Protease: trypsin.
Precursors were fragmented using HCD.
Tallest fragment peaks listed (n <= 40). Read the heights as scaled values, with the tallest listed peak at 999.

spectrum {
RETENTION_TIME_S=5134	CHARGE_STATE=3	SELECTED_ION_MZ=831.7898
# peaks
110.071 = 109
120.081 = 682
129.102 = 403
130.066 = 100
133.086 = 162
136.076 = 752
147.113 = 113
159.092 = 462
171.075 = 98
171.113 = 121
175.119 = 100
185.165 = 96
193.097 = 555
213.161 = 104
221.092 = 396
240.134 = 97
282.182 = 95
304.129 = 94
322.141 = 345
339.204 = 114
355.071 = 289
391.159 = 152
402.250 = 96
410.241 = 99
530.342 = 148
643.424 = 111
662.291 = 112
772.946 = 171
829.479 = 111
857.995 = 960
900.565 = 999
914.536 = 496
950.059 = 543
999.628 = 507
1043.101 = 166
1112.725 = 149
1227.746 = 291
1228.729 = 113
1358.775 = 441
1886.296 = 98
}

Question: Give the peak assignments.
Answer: 175.119 y1 +R | 402.250 y3 +NL | 530.342 y4 +K | 643.424 y5 +L | 900.565 y8 +GSI | 999.628 y9 +V | 1112.725 y10 +L | 1227.746 y11 +D | 1358.775 y12 +M | 772.946 y14++ +SV | 829.479 y15++ +L | 857.995 y16++ +G | 914.536 y17++ +I | 950.059 y18++ +A | 1043.101 y19++ +W | 221.092 b2 +GY | 322.141 b3 +T | 304.129 b3-H2O | 391.159 b4-H2O | 193.097 a2 | 171.113 IG internal | 185.165 LV-CO internal | 213.161 LV internal | 136.076 immonium Y | 159.092 immonium W

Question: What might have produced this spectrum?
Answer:
1. GYTSWAIGLSVMDLVGSILKNLR: firm, 99%

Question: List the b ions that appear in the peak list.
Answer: b2 and b3.

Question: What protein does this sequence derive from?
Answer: L-lactate dehydrogenase C chain (LDHC, P07864), residues 246 to 268.

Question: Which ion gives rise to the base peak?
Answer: The peak at m/z 900.565 comes from y8, that is, the last 8 residues (GSILKNLR), charge 1+.

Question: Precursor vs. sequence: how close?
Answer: The mass error is +0.6 ppm, as the calculated m/z is 831.7893.